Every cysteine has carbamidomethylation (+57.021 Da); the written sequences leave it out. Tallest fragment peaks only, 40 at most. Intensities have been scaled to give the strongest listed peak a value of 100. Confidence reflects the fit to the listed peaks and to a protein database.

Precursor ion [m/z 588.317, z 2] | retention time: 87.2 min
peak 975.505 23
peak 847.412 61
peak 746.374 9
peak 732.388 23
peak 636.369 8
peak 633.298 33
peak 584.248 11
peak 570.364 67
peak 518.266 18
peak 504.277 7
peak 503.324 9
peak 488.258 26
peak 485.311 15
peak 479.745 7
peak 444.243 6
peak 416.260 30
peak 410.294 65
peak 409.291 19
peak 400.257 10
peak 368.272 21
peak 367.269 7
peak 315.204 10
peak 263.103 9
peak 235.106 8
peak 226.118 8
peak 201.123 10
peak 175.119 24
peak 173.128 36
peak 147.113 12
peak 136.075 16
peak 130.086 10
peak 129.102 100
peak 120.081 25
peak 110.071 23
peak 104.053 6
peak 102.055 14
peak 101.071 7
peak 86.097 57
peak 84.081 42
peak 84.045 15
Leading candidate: SLKDVEESIR (firm)
Elemental formula: C49H86N14O19 | Theoretical neutral mass: 1174.6194 Da | Bond coverage: 5 of 9 | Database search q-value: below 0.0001 | Neutral mass: 1174.619 Da
Fragment ions: 175.119 (y1), 504.277 (y4), 732.388 (y6), 847.412 (y7), 975.505 (y8), 488.258 (y8²⁺), 201.123 (b2), 444.243 (b4), 479.745 (y8-NH3²⁺), 173.128 (a2), 84.045 (E-H2O immonium), 84.081 (K-NH3 immonium), 86.097 (L/I immonium), 102.055 (E immonium)

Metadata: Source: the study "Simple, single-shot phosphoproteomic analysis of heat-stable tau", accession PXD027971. The study covers Macaca mulatta and Rattus norvegicus. Conditions of this sample: material: dorsolateral prefrontal cortex; time: 19.5 years of age; age group: aged, low tau phosphorylation; extract: heat-stable fraction, total lysate (unenriched). Digestion protease: trypsin. Mass spectrometer: Q Exactive.